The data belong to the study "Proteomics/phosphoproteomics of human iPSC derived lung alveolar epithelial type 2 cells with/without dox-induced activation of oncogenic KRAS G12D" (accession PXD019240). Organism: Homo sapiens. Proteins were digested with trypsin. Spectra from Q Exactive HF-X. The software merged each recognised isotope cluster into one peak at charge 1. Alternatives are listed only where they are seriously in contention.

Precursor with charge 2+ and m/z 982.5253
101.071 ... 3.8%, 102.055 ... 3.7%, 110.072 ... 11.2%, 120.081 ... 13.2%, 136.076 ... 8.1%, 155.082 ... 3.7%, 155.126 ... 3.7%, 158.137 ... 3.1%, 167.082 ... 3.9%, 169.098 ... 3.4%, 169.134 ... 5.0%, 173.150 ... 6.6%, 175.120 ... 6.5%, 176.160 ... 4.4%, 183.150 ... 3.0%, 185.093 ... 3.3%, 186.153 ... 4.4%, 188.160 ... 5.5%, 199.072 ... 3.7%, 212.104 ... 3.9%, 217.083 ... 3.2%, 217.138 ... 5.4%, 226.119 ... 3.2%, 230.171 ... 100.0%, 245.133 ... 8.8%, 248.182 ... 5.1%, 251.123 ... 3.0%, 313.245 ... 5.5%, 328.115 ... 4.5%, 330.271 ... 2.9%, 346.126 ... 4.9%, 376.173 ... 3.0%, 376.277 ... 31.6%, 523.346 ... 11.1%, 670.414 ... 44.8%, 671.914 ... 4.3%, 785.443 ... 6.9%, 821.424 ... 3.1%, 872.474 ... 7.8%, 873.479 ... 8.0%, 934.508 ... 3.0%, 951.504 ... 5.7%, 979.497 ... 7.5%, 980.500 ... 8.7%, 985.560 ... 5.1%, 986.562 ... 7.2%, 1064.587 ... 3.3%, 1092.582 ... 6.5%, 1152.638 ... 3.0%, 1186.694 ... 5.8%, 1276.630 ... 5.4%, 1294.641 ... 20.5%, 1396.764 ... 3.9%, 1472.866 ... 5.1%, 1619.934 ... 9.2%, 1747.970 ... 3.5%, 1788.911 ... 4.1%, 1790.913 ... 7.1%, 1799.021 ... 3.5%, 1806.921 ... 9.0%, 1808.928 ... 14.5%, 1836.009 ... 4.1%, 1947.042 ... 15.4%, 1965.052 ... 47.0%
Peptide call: ESEFEK[TMT6plex]LSDFFK[TMT6plex], firm
Calculated monoisotopic mass: 1963.0344 Da
Mass error: +0.8 ppm
Cleavages seen: 9 of 11
Protein match: FACT complex subunit SSRP1 (SSRP1, Q08945)
Protein's organism: Homo sapiens
Precursor neutral mass: 1963.036 Da
Peak assignments: 102.06 is a1, 120.08 is immonium F, 199.07 is b2-H2O, 217.08 is b2, 230.17 is cleaved tag, 328.12 is b3-H2O, 346.13 is b3, 376.28 is y1, 523.35 is y2, 670.41 is y3, 671.91 is y7++, 785.44 is y4, 872.47 is y5, 873.48 is y5 M+1, 951.50 is a6, 979.50 is b6, 980.50 is b6 M+1, 985.56 is y6, 1064.59 is a7, 1092.58 is b7, 1276.63 is b9-H2O, 1294.64 is b9, 1747.97 is y10